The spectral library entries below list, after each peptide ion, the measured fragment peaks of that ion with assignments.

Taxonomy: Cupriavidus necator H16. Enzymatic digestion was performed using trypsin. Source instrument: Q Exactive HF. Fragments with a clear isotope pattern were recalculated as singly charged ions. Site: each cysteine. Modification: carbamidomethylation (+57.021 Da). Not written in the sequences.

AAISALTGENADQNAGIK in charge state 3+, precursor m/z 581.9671
102.055:54 <imm. E>
115.087:96 <a2>
129.102:33 <y1-H2O>
130.086:43 <y1-NH3>
131.082:40 <SA-CO internal>
141.066:23 <SA-H2O internal>
143.082:95 <b2>
147.113:72 <y1>
157.134:33 <AI-CO internal>
159.077:100 <SA internal>
185.130:20 <AI internal>
186.088:21 <NA internal>
187.071:43 <GE internal>
187.145:20 <LT-CO internal>
195.078:18
210.613:43
210.638:19
215.139:30 <LT internal>
226.083:24
243.109:19 <QN internal>
254.150:48 <AIS-H2O internal>
256.166:20 <b3>
272.159:45 <AIS internal>
283.140:37
301.114:18 <GEN internal>
301.150:19
317.218:35 <y3>
325.187:18 <b4-H2O>
343.199:19 <b4>
388.255:37 <y4>
396.224:29 <b5-H2O>
414.236:29 <b5>
502.298:25 <y5>
613.330:17 <y6-NH3>
630.353:37 <y6>
745.381:88 <y7>
816.414:32 <y8>
930.462:25 <y9>
1116.535:22 <y11>
1217.560:19 <y12>
Confidence: 99%

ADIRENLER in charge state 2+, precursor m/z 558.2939
102.055:7 <imm. E>
110.072:6
112.087:12 <imm. R-NH3>
113.071:4
115.087:9
116.071:15
120.081:3
129.102:17
130.086:6
141.066:5
143.081:7
147.113:7
156.077:4
158.093:12 <y1-NH3>
159.076:5 <a2>
161.092:4
175.119:73 <y1>
187.072:5 <b2>
201.124:6
211.828:6
218.150:3
253.166:7
269.125:4
287.134:3 <y2-NH3>
304.162:3 <y2>
513.278:5 <y4-H2O>
514.267:3 <y4-NH3>
531.289:8 <y4>
660.329:15 <y5>
699.339:8 <b6>
727.409:4
755.404:11
799.408:12 <y6-NH3>
812.421:3 <b7>
843.377:3
912.483:3 <y7-NH3>
913.477:4 <a8>
929.516:100 <y7>
941.469:9 <b8>
1115.580:43 <precursor>
Confidence: 99%

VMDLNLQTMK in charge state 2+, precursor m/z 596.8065
101.072:3 <imm. Q>
104.046:2
104.053:23 <imm. M>
110.097:15
129.102:6 <y1-H2O>
130.086:4 <y1-NH3>
147.113:13 <y1>
155.118:100
158.100:5
183.113:3
200.140:3 <LN-CO internal>
201.124:8 <DL-CO internal>
203.122:71 <a2>
213.086:2
214.090:2
228.134:5 <LN internal>
229.118:4 <DL internal>
230.113:2 <QT internal>
231.116:12 <b2>
242.248:2
244.167:3
247.075:7 <MD internal>
278.154:6 <y2>
296.886:2
343.160:12 <DLN internal>
346.142:11 <b3>
356.195:3 <NLQ internal>
379.201:13 <y3>
428.249:3
456.245:5 <DLNL internal>
489.249:3 <y4-H2O>
490.234:6 <y4-NH3>
507.259:8 <y4>
509.432:2
620.349:3 <y5>
734.385:10 <y6>
815.965:2
847.468:5 <y7>
962.499:21 <y8>
1093.536:9 <y9>
Confidence: 99%

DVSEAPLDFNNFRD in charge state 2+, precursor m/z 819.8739
101.071:8
110.072:11
115.087:13
141.102:30 <AP-CO internal>
169.097:57 <AP internal>
183.150:17 <PL-CO internal>
187.108:68 <a2>
189.087:9 <SE-CO internal>
199.071:11 <SE-H2O internal>
210.050:8
211.144:7 <PL internal>
215.103:41 <b2>
217.082:37 <SE internal>
226.119:24
240.135:34
282.145:12
284.124:16 <b3-H2O>
288.119:31 <SEA internal>
302.136:10 <b3>
311.173:10
326.171:12 <PLD internal>
339.200:9
353.181:13
368.193:7
369.177:15
413.167:15 <b4-H2O>
424.218:8
431.182:7 <b4>
463.167:7
495.257:7
547.289:10
566.294:14
665.297:8 <y5>
812.368:30 <y6>
927.398:19 <y7>
1040.487:7 <y8>
1137.534:100 <y9>
1208.567:12 <y10>
1424.660:8 <y12>
1670.854:9
Confidence: 99%

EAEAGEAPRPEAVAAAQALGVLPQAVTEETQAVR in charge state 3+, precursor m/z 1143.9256
101.071:5 <imm. Q>
115.087:5 <AA-CO internal>
143.081:5 <AA internal>
169.097:3 <AP internal>
175.119:9 <y1>
183.076:2 <b2-H2O>
200.103:8 <AQ internal>
201.088:6 <b2>
211.691:3
211.714:2
226.119:12 <PQ internal>
271.140:6 <AAQ internal>
297.156:8 <PQA internal>
312.119:2 <b3-H2O>
313.187:2 <QAL internal>
330.129:3 <b3>
342.176:3 <AAAQ internal>
345.227:3 <y3>
396.224:4 <PQAV internal>
574.330:3 <y5>
664.841:2 <y12²⁺>
703.374:4 <y6>
721.404:2
760.872:3 <b16²⁺>
824.902:3 <b17²⁺>
933.469:10 <y8>
1032.529:6 <y9>
1062.583:2
1103.566:7 <y10>
1307.625:2 <b13>
1328.681:100 <y12>
1378.637:3 <b14>
1441.763:22 <y13>
1449.692:5 <b15>
1520.729:9 <b16>
1540.823:3 <y14>
1597.847:16 <y15>
1710.947:5 <y16>
1719.820:10 <b18>
2102.034:2
Confidence: 99%